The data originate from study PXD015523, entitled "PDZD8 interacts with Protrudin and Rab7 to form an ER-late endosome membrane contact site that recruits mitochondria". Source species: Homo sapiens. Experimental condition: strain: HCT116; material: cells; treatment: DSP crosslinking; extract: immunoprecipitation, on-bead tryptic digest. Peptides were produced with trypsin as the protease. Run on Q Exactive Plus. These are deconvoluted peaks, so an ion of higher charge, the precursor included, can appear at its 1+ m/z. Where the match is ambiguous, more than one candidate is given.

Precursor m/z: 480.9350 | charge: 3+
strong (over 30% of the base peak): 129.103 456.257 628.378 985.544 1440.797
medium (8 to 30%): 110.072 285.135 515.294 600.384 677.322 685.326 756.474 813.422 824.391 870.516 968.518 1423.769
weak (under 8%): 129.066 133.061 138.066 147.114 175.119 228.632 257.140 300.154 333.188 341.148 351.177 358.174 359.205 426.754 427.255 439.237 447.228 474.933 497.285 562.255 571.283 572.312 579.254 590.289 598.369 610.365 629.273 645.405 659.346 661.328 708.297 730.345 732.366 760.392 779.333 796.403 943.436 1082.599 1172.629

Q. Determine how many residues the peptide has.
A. 13 residues in total.

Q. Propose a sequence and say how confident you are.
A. RTVASIKNDPPSR
Conf.: very strong, 99%

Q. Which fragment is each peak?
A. 175.119 -> y1, 228.632 -> y4++, 358.174 -> int(KND), 359.205 -> y3, 426.754 -> b8-H2O++, 456.257 -> y4, 474.933 -> precursor-H2O+++, 497.285 -> b5-H2O, 515.294 -> b5, 571.283 -> y5, 600.384 -> a6, 610.365 -> b6-H2O, 628.378 -> b6, 685.326 -> y6, 756.474 -> b7, 796.403 -> y7-NH3, 813.422 -> y7, 870.516 -> b8, 968.518 -> b9-NH3, 985.544 -> b9, 1082.599 -> b10, 1440.797 -> precursor

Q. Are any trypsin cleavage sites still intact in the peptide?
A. No cut occurred after R1 and K7, so the count is 2.

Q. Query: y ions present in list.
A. y1, y3, y4, y5, y6 and y7.

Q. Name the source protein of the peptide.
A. Kinesin-like protein KIF2A (KIF2A, O00139), residues 96 to 108.

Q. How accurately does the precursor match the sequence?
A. The calculated m/z equals 480.9354; accordingly, the error equals -0.9 ppm.